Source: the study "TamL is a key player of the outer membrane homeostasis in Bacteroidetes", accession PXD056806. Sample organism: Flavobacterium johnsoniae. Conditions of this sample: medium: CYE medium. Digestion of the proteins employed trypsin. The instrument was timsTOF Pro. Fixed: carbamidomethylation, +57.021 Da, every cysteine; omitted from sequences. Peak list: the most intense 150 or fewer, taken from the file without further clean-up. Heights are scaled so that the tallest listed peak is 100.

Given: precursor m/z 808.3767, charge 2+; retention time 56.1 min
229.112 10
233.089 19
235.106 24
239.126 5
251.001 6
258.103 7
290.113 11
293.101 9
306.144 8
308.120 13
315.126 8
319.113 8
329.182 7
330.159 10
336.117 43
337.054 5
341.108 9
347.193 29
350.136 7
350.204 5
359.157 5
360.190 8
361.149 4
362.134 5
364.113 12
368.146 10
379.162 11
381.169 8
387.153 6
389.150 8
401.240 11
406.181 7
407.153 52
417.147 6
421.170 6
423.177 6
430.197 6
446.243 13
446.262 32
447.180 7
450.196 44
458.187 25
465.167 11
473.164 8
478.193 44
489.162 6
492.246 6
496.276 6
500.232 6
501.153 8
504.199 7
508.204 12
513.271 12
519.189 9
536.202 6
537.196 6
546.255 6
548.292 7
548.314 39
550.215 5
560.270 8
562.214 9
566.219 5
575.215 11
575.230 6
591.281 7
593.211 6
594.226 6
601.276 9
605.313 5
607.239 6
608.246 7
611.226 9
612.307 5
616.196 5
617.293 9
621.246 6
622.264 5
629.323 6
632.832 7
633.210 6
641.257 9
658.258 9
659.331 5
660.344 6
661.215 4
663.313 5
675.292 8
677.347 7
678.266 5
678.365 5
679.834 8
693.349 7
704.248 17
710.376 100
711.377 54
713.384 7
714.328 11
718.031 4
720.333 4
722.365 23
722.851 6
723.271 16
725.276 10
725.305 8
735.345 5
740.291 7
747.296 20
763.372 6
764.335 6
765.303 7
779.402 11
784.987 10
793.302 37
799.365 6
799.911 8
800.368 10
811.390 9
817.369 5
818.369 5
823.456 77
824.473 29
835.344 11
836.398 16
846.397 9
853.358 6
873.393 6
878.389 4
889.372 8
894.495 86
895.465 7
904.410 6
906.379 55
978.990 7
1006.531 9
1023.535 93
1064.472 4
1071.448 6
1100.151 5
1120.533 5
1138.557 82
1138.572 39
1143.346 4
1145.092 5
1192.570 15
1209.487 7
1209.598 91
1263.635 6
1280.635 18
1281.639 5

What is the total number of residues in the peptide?
15 residues in total.

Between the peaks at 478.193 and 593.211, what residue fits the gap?
The distance between the peaks is 115.018, which fits the residue mass of aspartate (D), 115.027.

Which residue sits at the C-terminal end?
Residue: lysine (K).

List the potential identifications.
GDYAADEALYTVEAK [high]

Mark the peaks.
235.11 YA internal
306.14 YAA internal
308.12 a_3
329.18 y_3-H2O
330.16 y_3-NH3
336.12 b_3
347.19 y_3
350.14 DYA internal
379.16 a_4
387.15 AADE internal
389.15 b_4-H2O
407.15 b_4
421.17 DYAA internal
446.26 y_4
450.20 a_5
478.19 b_5
575.22 b_6-H2O
593.21 b_6
605.31 y_11++
693.35 y_6-NH3
704.25 b_7-H2O
710.38 y_6
711.38 y_6 isotope
722.37 y_13++
765.30 a_8
793.30 b_8
799.37 prec-H2O++
823.46 y_7
878.39 a_9
894.50 y_8
906.38 b_9
1023.54 y_9
1120.53 y_10-H2O
1138.56 y_10
1192.57 y_11-NH3
1209.60 y_11
1280.64 y_12
1281.64 y_12 isotope

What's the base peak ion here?
For m/z 710.376, the assignment is y_6: the last 6 residues (YTVEAK), charge 1+.